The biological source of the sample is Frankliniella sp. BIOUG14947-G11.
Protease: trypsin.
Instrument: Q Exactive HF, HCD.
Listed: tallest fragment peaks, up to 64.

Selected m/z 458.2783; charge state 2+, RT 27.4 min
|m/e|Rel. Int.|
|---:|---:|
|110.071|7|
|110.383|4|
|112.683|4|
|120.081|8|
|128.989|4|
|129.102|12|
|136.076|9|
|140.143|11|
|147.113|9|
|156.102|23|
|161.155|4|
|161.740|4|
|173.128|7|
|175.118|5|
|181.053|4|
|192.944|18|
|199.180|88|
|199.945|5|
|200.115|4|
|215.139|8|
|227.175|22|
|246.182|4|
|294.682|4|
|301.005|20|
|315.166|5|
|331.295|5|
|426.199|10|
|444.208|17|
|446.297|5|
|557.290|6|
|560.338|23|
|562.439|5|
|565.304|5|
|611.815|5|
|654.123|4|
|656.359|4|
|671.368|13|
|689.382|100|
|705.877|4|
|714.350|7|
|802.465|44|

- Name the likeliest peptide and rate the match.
  LLENK[+72.0211]VK (0.90)

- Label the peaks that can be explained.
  {"y1-H2O": 129.102, "y1": 147.113, "a2": 199.180, "b2": 227.175, "y2": 246.182, "int(NK[+72.0211])": 315.166, "int(ENK[+72.0211]-H2O)": 426.199, "int(ENK[+72.0211])": 444.208, "y3": 446.297, "int(LENK[+72.0211])": 557.290, "y4": 560.338, "y5-H2O": 671.368, "y5": 689.382, "y6": 802.465}

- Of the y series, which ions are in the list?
  y1, y2, y3, y4, y5 and y6.

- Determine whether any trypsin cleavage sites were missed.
  None were missed.

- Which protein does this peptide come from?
  60S acidic ribosomal protein P0 (LOC113202923, A0A6J1RW12, Frankliniella occidentalis), residues 102 to 108; it is shared, with other genes numbering 3.

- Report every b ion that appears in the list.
  b2.